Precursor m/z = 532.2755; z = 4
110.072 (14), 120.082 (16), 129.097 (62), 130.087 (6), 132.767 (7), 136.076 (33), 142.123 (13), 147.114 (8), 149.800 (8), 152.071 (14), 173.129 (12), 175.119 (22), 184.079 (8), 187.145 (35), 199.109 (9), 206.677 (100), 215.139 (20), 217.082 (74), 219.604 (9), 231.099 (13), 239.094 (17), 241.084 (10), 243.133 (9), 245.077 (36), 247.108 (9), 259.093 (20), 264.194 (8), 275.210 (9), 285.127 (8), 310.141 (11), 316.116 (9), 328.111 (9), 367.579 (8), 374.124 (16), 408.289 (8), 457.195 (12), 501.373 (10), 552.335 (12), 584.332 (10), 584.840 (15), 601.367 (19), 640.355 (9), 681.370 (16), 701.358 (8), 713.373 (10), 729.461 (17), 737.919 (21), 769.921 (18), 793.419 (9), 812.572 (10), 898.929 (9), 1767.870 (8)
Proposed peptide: LTDEEIEEYM[Oxidation]KKIELAR - almost certain
PTMs: oxidation on M10
Precursor error: +5.5 ppm
Bond coverage: 7 of 16
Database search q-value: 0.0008
Precursor neutral mass: 2125.073 Da
Residues the ladder does not order: L1-T2, D3-E5, Y9-K11, I13-A16
Ion assignments:
mz,ion
187.145,a2
136.076,Imm-Y
175.119,y1
737.919,y12-64^2
215.139,b2
601.367,y5
769.921,y12^2
729.461,y6
552.335,y9-64^2
713.373,y11^2
584.332,y9^2

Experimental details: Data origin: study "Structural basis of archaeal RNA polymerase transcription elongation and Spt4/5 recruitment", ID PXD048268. The material is from Pyrococcus furiosus. Conditions of this sample: material: His-tag affinity eluate from cell lysate; genotype: His-tagged rpoD (RNA polymerase subunit D); treatment: pulldown bait: His-tagged RNA polymerase; time: 12 hours growth; medium: half-strength SME with yeast extract, peptone, pyruvate; setting: 95 °C, anaerobic. Digest: trypsin. The mass spectrometer was Q Exactive HF.